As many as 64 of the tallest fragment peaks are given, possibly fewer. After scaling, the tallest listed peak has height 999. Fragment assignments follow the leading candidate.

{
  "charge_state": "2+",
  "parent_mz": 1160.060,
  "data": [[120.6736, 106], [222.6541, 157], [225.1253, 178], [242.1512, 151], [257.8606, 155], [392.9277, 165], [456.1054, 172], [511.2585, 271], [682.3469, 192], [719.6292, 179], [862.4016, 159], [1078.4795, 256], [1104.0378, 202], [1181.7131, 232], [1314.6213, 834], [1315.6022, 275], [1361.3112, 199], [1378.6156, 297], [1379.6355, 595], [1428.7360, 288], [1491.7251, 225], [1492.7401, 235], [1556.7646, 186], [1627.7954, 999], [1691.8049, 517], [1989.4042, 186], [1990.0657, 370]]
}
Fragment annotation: y8 at 862.4016; y10 +SE at 1078.4795; y13 +SNV at 1378.6156; y14 +I at 1491.7251; y16 +AE at 1691.8049; b2 +QL at 242.1512; y13-CH4SO at 1314.6213; y15-CH4SO at 1556.7646; y16-CH4SO at 1627.7954; b2-NH3 at 225.1253; b5-H2O at 511.2585; b7-NH3 at 682.3469; y14 13C at 1492.7401
Leading candidate: QLESAVAEISNVSEGEM[Oxidation]SVAPR
Confidence in the match: 90%
PTMs: oxidation on M17 | Monoisotopic mass: 2318.1060 Da | Observed mass: 2318.105 Da

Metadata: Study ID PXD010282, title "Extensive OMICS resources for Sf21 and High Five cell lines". The study covers Spodoptera frugiperda and Trichoplusia ni. The sample: strain: High Five; material: cells; extract: tryptic peptides, high pH reversed-phase prefractionated; method: MaxQuant Andromeda peak list, HCD FTMS. Peptides were produced with trypsin as the protease. Where isotope peaks gave a fragment's charge, it was converted to its singly charged m/z.